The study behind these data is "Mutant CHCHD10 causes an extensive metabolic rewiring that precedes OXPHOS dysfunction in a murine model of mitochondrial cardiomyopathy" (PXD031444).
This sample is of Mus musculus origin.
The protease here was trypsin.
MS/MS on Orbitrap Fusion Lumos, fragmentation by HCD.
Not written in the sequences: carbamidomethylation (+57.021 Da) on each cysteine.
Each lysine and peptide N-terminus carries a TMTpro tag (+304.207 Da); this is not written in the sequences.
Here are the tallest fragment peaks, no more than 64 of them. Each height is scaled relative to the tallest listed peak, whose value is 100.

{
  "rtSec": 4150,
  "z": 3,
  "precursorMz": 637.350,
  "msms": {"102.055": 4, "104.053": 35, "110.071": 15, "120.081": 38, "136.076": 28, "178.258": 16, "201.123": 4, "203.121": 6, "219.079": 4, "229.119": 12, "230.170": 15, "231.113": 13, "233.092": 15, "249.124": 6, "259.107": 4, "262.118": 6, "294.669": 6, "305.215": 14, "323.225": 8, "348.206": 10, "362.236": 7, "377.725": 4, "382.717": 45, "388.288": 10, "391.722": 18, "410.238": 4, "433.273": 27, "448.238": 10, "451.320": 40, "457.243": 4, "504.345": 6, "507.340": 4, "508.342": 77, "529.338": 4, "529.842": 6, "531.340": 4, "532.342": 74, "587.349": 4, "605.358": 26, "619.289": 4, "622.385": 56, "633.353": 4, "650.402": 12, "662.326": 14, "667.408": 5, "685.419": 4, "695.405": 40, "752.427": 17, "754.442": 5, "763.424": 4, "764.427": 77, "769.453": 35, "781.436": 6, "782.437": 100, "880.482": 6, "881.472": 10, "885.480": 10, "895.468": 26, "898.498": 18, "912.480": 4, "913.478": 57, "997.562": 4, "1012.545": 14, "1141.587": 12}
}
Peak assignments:
b5	782.437
b5-H2O	764.427
y2	508.342
b3	532.342
b6	913.478
y3	622.385
b4	695.405
y1	451.320
imm F	120.081
y4	769.453
imm M	104.053
imm Y	136.076
b2	433.273
b6-H2O	895.468
y3-NH3	605.358
y5	898.498
y4-NH3	752.427
tag ion	305.215
b7	1012.545
b8	1141.587
VE internal	229.119
y5-NH3	881.472
a6	885.480
b1	362.236
y5-H2O	880.482
a3	504.345
FN internal	262.118
a4	667.408
a5	754.442
VE-CO internal	201.123
y6	997.562
imm E	102.055
SM internal	219.079
Ranked matches:
1) GAVYSMVEFNGK, 0.99
Taxon: Mus musculus; Observed mass: 1909.028 Da; Residues whose order the peaks leave open: none